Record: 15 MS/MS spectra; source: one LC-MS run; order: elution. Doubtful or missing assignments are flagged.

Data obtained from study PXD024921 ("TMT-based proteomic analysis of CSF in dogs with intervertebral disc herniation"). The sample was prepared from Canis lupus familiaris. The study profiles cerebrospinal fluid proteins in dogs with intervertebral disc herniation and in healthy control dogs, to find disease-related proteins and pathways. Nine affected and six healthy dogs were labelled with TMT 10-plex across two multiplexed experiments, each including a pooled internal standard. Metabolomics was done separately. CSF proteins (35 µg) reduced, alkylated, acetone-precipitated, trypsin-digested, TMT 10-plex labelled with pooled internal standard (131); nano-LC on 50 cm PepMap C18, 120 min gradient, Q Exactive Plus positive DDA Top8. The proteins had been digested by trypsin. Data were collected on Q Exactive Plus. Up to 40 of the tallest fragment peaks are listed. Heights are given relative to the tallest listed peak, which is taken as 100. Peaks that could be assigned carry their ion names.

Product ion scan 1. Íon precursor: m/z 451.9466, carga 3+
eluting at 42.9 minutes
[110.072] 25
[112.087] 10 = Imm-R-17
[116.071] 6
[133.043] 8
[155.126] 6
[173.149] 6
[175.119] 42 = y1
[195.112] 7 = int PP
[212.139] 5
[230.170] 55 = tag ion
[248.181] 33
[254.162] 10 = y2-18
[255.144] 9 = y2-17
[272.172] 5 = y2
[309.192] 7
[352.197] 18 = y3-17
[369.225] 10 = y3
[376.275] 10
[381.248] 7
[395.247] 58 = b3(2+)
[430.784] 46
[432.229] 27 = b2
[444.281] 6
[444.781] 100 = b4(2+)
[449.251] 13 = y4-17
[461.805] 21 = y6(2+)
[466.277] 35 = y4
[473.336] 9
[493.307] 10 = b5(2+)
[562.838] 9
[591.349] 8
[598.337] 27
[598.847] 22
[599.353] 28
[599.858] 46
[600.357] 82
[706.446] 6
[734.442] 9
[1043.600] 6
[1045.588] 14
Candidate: (tmt)-SDK(tmt)VPPPR
Probability correct: 99%
Matched intensity: 50%
Protein match: Fibronectin (FN1, Q28275)
Position in protein: 868-875
Precursor neutral mass: 1352.818 Da
Stretches of unproven order: S1-D2

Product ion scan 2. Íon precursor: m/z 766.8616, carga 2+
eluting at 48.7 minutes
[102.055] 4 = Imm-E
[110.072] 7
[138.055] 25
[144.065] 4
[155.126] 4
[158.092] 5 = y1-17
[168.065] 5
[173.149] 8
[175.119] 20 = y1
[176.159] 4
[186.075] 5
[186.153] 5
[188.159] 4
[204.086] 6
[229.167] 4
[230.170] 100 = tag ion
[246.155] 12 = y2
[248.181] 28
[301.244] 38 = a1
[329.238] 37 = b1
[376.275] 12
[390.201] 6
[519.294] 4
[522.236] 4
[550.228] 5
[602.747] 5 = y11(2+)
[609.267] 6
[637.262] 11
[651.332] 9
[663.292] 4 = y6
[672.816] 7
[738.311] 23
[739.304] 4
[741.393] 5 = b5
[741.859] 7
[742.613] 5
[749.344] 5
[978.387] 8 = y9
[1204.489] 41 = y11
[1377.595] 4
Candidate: (tmt)-VPEGEEAC(cam)GEAR
Probability correct: 99%
Matched intensity: 56%
Protein match: Vasorin (VASN, A0A8C0RCN8)
Position in protein: 542-553
Precursor neutral mass: 1531.709 Da
Stretches of unproven order: P2-E3, G4-E5, A7-E10

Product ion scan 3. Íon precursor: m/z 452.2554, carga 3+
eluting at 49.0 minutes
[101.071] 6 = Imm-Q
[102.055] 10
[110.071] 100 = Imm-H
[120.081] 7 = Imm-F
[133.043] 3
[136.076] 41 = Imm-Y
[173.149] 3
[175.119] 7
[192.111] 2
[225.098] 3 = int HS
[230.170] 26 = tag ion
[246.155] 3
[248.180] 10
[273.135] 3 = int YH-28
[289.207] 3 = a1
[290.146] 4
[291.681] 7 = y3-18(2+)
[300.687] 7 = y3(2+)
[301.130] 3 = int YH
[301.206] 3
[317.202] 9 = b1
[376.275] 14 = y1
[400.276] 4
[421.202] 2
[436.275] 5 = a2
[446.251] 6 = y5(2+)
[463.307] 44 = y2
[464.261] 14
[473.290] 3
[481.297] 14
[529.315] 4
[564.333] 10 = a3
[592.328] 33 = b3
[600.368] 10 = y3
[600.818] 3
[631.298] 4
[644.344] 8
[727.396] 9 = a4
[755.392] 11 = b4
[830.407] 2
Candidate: (tmt)-SFQYHSK(tmt)
Probability correct: 99%
Matched intensity: 77%
Protein match: Plasminogen (PLG, A0A8C0N481)
Position in protein: 63-69
Precursor neutral mass: 1353.744 Da
Stretches of unproven order: none

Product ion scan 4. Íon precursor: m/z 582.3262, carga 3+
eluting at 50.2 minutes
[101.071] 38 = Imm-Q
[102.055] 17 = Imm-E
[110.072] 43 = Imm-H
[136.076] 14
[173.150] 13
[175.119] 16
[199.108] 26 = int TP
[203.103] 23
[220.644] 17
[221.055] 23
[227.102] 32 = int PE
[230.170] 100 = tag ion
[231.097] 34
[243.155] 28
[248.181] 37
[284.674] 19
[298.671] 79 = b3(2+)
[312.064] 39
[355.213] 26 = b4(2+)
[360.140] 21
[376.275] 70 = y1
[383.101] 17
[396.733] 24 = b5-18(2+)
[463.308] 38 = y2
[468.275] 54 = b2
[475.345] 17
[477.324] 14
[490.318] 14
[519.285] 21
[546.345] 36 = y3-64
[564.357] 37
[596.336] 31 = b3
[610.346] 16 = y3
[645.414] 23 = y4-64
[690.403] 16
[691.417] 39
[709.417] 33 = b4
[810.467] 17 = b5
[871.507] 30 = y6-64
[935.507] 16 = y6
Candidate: (tmt)-THQLTPEVM(ox)SK(tmt)
Probability correct: 99%
Matched intensity: 62%
Protein match: Alpha-2-macroglobulin (A2M, A0A8C0PDB0)
Position in protein: 994-1004
Precursor neutral mass: 1743.957 Da
Stretches of unproven order: T1-H2, P6-V8

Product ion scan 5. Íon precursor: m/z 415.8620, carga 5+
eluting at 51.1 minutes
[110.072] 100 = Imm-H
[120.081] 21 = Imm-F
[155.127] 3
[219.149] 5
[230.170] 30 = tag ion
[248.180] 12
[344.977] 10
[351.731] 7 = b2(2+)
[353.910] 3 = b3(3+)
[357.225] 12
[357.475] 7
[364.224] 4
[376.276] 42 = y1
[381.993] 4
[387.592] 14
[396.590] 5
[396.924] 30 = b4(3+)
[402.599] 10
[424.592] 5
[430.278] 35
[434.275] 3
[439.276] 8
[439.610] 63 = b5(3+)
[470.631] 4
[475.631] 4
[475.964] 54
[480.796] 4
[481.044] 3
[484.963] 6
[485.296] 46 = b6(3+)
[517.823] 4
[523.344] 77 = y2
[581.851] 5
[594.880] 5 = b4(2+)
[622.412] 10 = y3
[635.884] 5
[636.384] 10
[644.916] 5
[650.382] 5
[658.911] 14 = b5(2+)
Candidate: (tmt)-K(tmt)DK(tmt)EQHVFK(tmt)
Probability correct: 99%
Matched intensity: 65%
Protein match: Complement factor B (CFB, A0A8C0RS56)
Position in protein: 476-484
Precursor neutral mass: 2074.274 Da
Stretches of unproven order: K1-D2

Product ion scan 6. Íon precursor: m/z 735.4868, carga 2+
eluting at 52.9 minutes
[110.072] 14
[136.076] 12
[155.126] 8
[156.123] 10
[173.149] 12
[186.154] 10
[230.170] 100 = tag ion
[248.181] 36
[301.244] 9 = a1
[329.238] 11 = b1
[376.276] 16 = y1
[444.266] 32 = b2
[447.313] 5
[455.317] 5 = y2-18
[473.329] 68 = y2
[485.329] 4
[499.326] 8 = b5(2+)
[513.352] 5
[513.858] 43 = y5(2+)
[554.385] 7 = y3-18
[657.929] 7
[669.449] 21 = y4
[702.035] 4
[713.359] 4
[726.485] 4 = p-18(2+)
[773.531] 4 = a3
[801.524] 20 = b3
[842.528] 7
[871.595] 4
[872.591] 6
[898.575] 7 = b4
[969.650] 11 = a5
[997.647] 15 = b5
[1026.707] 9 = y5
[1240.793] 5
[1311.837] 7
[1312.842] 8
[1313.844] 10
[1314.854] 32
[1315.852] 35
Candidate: (tmt)-VDK(tmt)PVPK(tmt)
Probability correct: 99%
Matched intensity: 61%
Precursor neutral mass: 1468.959 Da
Stretches of unproven order: none

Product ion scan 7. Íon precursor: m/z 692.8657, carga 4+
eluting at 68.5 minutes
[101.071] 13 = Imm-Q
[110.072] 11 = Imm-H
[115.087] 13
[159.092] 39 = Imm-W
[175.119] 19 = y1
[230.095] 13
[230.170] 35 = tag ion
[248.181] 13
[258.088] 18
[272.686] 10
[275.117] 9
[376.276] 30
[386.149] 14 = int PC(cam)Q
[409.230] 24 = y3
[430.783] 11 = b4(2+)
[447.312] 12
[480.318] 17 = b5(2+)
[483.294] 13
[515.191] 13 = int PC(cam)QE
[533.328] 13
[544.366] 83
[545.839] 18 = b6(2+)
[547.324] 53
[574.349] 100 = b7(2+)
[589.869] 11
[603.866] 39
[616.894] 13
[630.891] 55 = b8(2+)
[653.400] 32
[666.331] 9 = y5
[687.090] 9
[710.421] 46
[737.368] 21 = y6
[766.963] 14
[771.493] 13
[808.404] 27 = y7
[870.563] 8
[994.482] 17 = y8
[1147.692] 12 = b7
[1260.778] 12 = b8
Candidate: (tmt)-K(tmt)ATTVMGIPC(cam)QEWAAQEPHR
Probability correct: 99%
Matched intensity: 50%
Protein match: Plasminogen (PLG, P80009)
Position in protein: 16-35
Precursor neutral mass: 2767.434 Da
Stretches of unproven order: K1-T4, P9-E12, Q16-E17, P18-H19

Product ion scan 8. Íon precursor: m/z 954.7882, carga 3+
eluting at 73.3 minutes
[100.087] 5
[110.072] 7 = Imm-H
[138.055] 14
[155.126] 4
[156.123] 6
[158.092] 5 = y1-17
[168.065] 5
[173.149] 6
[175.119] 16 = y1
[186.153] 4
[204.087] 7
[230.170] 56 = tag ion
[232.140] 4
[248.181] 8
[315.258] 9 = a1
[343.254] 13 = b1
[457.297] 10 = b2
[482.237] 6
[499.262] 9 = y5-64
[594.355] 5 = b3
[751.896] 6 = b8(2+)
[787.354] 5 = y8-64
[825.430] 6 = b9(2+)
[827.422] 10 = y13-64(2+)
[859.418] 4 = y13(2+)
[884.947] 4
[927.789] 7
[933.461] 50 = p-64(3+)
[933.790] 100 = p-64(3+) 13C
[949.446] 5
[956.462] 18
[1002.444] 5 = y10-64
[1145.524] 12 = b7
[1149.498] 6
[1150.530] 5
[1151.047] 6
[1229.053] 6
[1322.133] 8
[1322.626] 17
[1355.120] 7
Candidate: (tmt)-INHC(cam)EFDK(tmt)FFSQGC(cam)APGSM(ox)R
Probability correct: 80%
Close rivals: (tmt)-INHC(cam)EFDK(tmt)FFSQGC(cam)AP(ox)GSMR [10%]
The peaks do not settle the modification site.
Precursor neutral mass: 2861.343 Da

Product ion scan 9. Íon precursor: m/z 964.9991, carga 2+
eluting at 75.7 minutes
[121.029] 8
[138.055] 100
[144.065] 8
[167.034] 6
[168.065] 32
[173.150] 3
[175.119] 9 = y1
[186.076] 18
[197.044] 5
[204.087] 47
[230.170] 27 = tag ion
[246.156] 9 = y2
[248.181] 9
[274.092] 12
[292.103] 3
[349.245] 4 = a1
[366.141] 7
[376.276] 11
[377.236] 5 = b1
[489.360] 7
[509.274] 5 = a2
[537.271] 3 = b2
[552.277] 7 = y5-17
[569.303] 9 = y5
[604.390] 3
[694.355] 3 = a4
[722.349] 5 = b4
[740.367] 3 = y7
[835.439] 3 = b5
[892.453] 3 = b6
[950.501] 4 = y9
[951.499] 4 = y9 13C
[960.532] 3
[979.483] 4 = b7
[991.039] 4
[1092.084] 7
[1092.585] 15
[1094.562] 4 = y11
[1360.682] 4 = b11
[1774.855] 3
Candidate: (tmt)-FC(cam)GQLGSPLGNPPEAR
Probability correct: 99%
Matched intensity: 27%
Precursor neutral mass: 1927.984 Da
Stretches of unproven order: G3-Q4, P8-L9, G10-N11, P12-E14

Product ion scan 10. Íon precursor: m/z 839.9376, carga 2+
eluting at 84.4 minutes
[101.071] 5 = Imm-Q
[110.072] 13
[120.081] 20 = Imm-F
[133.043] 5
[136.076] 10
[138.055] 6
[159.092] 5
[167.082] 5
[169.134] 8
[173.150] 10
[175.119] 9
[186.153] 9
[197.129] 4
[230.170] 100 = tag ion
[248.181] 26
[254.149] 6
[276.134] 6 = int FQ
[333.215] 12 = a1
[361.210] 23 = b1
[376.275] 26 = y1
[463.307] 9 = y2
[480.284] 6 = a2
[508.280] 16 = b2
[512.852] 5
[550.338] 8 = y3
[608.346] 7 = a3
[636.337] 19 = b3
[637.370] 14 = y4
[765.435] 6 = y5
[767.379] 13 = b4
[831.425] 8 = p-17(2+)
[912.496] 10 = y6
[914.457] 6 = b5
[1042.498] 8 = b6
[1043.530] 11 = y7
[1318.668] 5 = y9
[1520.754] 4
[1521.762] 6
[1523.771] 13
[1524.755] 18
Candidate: (tmt)-MFQMFQSSSK(tmt)
Probability correct: 99%
Matched intensity: 67%
Precursor neutral mass: 1677.861 Da
Stretches of unproven order: none

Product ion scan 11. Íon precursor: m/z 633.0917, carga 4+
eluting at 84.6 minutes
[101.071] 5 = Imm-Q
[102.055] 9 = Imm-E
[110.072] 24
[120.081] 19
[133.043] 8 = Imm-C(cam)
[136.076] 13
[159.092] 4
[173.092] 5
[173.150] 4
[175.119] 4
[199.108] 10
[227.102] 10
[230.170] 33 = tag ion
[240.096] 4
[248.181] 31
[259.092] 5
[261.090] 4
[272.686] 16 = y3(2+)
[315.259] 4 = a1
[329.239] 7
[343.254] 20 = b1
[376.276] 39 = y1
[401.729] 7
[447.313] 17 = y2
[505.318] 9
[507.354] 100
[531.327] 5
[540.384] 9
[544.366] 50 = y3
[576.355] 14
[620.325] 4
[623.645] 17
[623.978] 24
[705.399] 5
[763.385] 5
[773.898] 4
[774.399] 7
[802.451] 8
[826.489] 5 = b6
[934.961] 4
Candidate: (tmt)-LPPSTTC(cam)QQQMEELLPAK(tmt)
Probability correct: 90%
Matched intensity: 36%
Protein match: Complement factor B (CFB, A0A8C0RS56)
Position in protein: 638-655
Precursor neutral mass: 2528.338 Da
Stretches of unproven order: P2-T6, C7-L15

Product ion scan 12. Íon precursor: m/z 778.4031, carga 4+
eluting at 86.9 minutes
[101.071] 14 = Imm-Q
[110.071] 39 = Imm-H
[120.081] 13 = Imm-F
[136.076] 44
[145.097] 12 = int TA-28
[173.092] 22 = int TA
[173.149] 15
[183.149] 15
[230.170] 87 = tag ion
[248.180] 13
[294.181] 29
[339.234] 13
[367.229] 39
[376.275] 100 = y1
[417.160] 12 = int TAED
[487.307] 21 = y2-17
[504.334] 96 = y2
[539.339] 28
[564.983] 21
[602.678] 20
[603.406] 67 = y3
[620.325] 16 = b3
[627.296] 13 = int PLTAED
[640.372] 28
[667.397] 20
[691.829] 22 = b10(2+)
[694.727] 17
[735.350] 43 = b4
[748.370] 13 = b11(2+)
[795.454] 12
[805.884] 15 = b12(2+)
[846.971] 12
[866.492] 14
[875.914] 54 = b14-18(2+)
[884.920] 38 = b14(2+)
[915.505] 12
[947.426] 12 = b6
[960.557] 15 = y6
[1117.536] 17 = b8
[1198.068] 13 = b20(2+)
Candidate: (tmt)-FQDDPDGLHQLDGTPLTAEDIVQK(tmt)
Probability correct: 99%
Matched intensity: 68%
Precursor neutral mass: 3109.583 Da
Stretches of unproven order: F1-D3, P5-D6, G7-L8, H9-Q10, G13-T14, P15-A18, E19-D20

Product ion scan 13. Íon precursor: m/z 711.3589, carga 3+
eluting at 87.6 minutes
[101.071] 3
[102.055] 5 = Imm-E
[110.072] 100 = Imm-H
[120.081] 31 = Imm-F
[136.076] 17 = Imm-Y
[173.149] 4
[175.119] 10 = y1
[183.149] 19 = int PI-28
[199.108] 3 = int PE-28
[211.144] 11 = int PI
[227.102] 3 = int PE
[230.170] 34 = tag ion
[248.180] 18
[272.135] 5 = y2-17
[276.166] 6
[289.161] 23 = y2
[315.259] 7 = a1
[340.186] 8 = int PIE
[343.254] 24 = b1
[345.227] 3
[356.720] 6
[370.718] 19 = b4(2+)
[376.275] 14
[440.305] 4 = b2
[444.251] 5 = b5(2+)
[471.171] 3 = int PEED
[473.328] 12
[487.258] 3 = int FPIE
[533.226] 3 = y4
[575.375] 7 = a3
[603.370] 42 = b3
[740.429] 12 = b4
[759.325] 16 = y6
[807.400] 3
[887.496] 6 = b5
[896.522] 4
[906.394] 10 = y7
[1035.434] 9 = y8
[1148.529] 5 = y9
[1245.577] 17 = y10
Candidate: (tmt)-IPYHFPIEFPEEDNR
Probability correct: 99%
Matched intensity: 86%
Protein match: Clusterin (CLU, P25473)
Position in protein: 264-278
Precursor neutral mass: 2131.055 Da
Stretches of unproven order: P10-E11, E12-D13

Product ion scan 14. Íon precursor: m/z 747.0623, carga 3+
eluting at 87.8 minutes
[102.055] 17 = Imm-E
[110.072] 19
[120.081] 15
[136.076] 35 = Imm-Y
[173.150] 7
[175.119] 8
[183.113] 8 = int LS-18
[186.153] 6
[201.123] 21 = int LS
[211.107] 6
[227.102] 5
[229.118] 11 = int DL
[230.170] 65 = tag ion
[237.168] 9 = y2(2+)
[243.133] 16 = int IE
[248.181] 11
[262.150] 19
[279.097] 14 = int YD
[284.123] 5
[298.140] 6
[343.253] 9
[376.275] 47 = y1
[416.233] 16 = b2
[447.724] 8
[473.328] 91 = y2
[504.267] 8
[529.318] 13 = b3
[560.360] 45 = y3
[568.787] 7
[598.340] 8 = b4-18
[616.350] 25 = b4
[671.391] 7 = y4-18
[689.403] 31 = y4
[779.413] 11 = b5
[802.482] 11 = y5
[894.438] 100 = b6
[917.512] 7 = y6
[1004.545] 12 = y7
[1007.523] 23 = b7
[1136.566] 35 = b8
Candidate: (tmt)-ADLSYDIEVSDLESPK(tmt)
Probability correct: 99%
Matched intensity: 83%
Precursor neutral mass: 2238.165 Da
Stretches of unproven order: A1-D2

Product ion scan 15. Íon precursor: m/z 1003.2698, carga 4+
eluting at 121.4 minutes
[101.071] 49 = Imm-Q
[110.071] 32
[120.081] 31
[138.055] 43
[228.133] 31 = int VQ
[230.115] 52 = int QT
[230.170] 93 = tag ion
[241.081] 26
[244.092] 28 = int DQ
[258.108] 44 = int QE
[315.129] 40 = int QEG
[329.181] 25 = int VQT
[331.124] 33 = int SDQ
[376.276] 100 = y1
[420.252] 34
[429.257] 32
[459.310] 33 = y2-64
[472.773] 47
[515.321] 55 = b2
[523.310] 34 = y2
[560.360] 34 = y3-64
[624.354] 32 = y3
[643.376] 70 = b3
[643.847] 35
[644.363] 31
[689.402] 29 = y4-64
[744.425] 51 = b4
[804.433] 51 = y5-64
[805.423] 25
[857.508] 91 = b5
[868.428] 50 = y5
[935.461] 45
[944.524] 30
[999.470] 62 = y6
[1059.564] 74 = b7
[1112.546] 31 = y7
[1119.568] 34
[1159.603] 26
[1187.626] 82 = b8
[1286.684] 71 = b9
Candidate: (tmt)-WVQTLSDQVQEGVLNTQVTQELTALMDETM(ox)K(tmt)
Probability correct: 90%
Matched intensity: 74%
Precursor neutral mass: 4009.050 Da
Stretches of unproven order: W1-V2, S6-D7, Q10-A24, D27-E28